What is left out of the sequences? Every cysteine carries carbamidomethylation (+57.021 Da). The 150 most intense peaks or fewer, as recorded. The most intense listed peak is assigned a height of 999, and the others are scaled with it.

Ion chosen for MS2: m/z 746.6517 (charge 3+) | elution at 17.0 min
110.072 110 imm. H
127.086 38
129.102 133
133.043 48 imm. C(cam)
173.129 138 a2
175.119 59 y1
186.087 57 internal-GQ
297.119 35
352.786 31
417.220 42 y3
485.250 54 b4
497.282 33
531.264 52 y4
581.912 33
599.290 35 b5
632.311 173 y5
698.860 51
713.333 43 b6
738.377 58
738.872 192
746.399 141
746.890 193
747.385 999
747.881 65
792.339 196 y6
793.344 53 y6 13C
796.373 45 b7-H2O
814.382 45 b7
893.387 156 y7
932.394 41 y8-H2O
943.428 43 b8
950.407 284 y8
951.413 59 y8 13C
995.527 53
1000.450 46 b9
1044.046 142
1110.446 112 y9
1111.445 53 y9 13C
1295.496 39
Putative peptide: SLFHNNTEGQCGTCTNNQR, probability 0.99
Modifications: only the fixed ones
Molecular formula: C87H136N32O34S2
Theoretical neutral mass: 2236.9338 Da
Mass error: -0.2 ppm
Intensity explained: 47%
Cleavages seen: 14 of 18
Protein: Mucin-5B (MUC5B, Q9HC84)
Location: 5211-5229
Observed mass: 2236.933 Da
Peptide ends: one end was not made by the enzyme
Order not fixed by the main ion series: S1-H4, N17-Q18

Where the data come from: Derived from Homo sapiens. Experimental condition: material: sputum. The peptides result from digestion with trypsin. Acquired on Q Exactive HF.